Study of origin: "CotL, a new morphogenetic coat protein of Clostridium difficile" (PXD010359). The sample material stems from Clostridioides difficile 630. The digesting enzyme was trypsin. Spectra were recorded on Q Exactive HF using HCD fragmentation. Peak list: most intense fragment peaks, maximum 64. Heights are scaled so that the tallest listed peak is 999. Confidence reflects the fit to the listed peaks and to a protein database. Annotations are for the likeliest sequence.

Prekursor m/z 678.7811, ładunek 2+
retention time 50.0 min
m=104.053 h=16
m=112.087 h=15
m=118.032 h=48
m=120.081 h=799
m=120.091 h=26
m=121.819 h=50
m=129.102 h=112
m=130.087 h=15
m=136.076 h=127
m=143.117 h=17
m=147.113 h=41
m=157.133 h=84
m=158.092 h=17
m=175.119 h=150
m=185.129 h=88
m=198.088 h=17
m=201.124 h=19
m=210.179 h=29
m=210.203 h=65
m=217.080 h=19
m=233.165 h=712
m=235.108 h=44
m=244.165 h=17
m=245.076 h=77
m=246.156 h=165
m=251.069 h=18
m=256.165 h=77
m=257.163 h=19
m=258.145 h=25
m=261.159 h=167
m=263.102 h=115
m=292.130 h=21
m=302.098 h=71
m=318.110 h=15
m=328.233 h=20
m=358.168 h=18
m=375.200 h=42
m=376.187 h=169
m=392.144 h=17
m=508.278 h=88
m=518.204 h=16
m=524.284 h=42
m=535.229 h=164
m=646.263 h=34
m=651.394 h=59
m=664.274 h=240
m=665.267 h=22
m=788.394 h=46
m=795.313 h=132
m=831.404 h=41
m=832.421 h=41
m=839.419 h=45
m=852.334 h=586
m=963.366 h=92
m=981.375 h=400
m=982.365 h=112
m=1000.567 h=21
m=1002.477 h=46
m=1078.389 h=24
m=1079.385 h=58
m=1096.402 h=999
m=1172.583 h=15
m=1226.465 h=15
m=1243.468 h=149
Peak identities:
imm(M): 104.05
imm(R-NH3): 112.09
imm(F): 120.08
y1-NH3: 158.09
y1: 175.12
int DE-CO: 217.08
a2: 233.17
int FD-CO: 235.11
int DE: 245.08
y2: 246.16
b2: 261.16
int FD: 263.10
int DEG: 302.10
int EGM: 318.11
y3-NH3: 358.17
y3: 375.20
b3: 376.19
int FDE: 392.14
y4-NH3: 518.20
y4: 535.23
y5-H2O: 646.26
y5: 664.27
y6: 795.31
y7: 852.33
y8-H2O: 963.37
y8: 981.38
b8: 982.37
y9-H2O: 1078.39
y9-NH3: 1079.39
y9: 1096.40
y10: 1243.47
Rank 1: LFDEGMEC[+57.0215]EAR, 99%
Modifications: carbamidomethylation on C8 | Calculated monoisotopic mass: 1355.5486 Da | Bonds covered: 10 of 10 | Protein match: Uncharacterized protein (CD630_15810, Q186D6) | Residues: 124-134 | Protein's organism: Clostridioides difficile | Observed mass: 1355.548 Da | Residues the ladder does not order: none